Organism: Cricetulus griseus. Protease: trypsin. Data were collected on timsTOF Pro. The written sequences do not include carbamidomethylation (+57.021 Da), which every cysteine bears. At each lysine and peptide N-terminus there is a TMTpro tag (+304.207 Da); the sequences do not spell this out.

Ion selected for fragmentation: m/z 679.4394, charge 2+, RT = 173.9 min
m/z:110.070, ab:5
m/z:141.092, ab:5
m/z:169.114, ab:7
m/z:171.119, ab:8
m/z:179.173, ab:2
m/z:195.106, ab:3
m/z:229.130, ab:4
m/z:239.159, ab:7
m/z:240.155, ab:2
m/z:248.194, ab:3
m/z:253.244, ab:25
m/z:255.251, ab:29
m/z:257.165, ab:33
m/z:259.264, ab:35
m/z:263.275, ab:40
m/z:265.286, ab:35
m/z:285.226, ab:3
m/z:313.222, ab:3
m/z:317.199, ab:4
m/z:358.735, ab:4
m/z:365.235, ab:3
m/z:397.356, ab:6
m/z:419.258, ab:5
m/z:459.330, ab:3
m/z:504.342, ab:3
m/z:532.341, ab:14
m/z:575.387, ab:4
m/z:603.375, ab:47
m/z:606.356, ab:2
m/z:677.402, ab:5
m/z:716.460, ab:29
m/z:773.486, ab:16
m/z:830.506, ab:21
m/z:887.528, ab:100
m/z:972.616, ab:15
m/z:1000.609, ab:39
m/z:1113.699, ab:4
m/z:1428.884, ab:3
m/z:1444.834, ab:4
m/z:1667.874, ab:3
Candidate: NLALGGGLLLL
Conf.: secure
Mods: only the fixed ones
Calculated mass: 1356.8665 Da
Error: -1.7 ppm
Bond coverage: 9 of 10
Cleavage: one end was not made by the enzyme
Stretches of unproven order: none
Labelled peaks:
| m/z | ion |
|---|---|
| 419.258 | b1 |
| 532.341 | b2 |
| 603.375 | b3 |
| 716.460 | b4 |
| 773.486 | b5 |
| 830.506 | b6 |
| 887.528 | b7 |
| 1000.609 | b8 |
| 1113.699 | b9 |
| 504.342 | a2 |
| 575.387 | a3 |
| 972.616 | a8 |